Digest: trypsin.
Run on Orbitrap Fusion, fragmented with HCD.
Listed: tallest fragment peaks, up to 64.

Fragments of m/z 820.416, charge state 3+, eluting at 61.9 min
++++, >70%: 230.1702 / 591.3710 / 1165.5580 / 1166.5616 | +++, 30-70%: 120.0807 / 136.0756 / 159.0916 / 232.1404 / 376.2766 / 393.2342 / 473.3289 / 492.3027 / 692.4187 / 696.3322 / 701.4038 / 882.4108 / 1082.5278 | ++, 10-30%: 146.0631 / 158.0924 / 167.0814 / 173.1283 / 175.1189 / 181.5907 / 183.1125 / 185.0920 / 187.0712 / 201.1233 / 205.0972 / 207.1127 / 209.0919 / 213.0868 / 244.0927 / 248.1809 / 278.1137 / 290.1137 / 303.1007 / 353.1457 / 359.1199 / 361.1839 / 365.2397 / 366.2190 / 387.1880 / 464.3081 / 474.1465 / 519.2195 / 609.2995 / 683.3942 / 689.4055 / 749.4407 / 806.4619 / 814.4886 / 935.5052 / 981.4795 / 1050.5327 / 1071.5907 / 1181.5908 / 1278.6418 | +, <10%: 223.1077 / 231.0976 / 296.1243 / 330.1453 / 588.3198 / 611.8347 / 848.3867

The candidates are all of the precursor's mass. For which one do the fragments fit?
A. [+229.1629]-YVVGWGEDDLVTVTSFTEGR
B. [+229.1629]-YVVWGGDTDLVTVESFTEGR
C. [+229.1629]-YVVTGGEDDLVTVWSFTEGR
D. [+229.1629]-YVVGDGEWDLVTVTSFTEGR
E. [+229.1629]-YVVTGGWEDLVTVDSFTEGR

C = [+229.1629]-YVVTGGEDDLVTVWSFTEGR.

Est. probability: 0.99
Annotated peaks:
- 120.0807: Imm-F
- 136.0756: Imm-Y
- 158.0924: y(1)-17
- 159.0916: Imm-W
- 173.1283: internal VT-28
- 175.1189: y(1)
- 183.1125: internal VT-18
- 187.0712: internal GE
- 201.1233: internal VT
- 213.0868: internal TE-18
- 223.1077: y(4)-17^2
- 230.1702: whole tag
- 231.0976: internal TE
- 232.1404: y(2)
- 244.0927: internal GGE
- 359.1199: internal GGED
- 361.1839: y(3)
- 365.2397: a(1)
- 393.2342: b(1)
- 464.3081: a(2)
- 492.3027: b(2)
- 591.3710: b(3)
- 609.2995: y(5)
- 692.4187: b(4)
- 696.3322: y(6)
- 749.4407: b(5)
- 806.4619: b(6)
- 882.4108: y(7)
- 935.5052: b(7)
- 981.4795: y(8)
- 1050.5327: b(8)
- 1082.5278: y(9)
- 1165.5580: b(9)
- 1166.5616: b(9) iso1
- 1181.5908: y(10)
- 1278.6418: b(10)